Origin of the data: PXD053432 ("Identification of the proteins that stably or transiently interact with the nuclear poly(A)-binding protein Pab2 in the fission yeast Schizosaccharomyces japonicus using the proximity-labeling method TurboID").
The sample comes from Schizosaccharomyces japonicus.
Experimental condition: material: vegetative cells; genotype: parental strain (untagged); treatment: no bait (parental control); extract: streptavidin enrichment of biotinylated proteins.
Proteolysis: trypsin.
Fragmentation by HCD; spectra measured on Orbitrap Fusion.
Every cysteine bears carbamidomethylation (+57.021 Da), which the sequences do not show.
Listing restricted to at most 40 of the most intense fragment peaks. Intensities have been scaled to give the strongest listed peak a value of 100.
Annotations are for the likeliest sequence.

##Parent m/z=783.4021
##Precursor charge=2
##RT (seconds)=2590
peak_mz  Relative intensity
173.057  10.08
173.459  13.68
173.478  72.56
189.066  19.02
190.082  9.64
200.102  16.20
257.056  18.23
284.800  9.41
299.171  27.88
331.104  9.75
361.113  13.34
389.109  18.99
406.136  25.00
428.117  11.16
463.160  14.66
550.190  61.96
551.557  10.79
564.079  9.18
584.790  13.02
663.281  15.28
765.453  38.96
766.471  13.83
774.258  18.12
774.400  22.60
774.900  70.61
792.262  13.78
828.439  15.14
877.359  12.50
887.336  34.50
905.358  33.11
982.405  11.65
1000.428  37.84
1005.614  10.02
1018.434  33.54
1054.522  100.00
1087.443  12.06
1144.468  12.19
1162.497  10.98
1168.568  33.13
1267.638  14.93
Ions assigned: y7 828.439; y9 1054.522; y10 1168.568; y10²⁺ 584.790; y11 1267.638; b2 200.102; b3 299.171; p-H2O²⁺ 774.400; p-NH3²⁺ 774.900
Leading candidate: QAVVNPENTFFATK
Probability correct: 0.90
PTMs: none
Formula: C71H108N18O22
Precursor error: +0.7 ppm
Share of listed intensity explained: 33%
Source protein: Hsp70-like protein (ssc1, B6JYF3)
Protein positions: 103-116
Measured neutral mass: 1564.790 Da